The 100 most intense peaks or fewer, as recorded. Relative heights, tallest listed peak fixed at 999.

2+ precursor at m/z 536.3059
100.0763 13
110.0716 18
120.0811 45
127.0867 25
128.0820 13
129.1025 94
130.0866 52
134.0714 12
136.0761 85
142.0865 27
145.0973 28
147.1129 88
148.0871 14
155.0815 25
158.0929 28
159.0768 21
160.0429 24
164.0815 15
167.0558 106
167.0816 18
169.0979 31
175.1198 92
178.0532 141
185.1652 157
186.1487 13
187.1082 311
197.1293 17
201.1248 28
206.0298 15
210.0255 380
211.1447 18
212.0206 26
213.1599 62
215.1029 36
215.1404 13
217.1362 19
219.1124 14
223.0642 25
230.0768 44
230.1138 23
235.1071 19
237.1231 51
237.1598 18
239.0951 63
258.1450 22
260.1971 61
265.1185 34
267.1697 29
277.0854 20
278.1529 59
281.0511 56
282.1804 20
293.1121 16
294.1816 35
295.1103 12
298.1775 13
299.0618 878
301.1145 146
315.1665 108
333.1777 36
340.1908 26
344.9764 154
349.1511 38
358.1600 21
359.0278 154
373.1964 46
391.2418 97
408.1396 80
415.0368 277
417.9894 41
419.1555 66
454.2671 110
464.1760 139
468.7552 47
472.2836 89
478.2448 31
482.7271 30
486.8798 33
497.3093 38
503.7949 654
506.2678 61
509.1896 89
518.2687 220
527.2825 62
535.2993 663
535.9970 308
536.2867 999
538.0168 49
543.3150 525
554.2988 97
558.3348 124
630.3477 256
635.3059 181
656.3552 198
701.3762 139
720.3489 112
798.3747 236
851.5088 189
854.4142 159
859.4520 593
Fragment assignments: 147.1129 [y1 +K] | 333.1777 [y3 +T(+27.99)G] | 543.3150 [y5 +PL] | 630.3477 [y6 +S] | 701.3762 [y7 +A] | 859.4520 [y9 +SA] | 213.1599 [b2 +VL] | 129.1025 [y1-H2O] | 130.0866 [y1-NH3] | 187.1082 [y2-NH3] | 315.1665 [y3-H2O] | 282.1804 [b3-H2O] | 185.1652 [a2] | 230.1138 [internal SAA] | 298.1775 [internal SPL]
Suggested sequence: VLSAASPLT(+27.99)GK
Posterior probability: 85%
Close rivals: something unlisted, 15%
Modifications: formylation on T9 | Chemical formula: C47H82N12O16 | Error: +0.1 ppm | Explained intensity: 22% | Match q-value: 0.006 | Taxon: Chlamydomonas reinhardtii

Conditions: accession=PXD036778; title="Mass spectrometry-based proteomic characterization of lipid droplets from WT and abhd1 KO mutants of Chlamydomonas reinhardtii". Sampled organism(s): Chlamydomonas reinhardtii. Conditions of this sample: material: isolated lipid droplets; treatment: nitrogen starvation; genotype: wild type. Proteins were digested with trypsin. Mass spectrometer used: Q Exactive HF.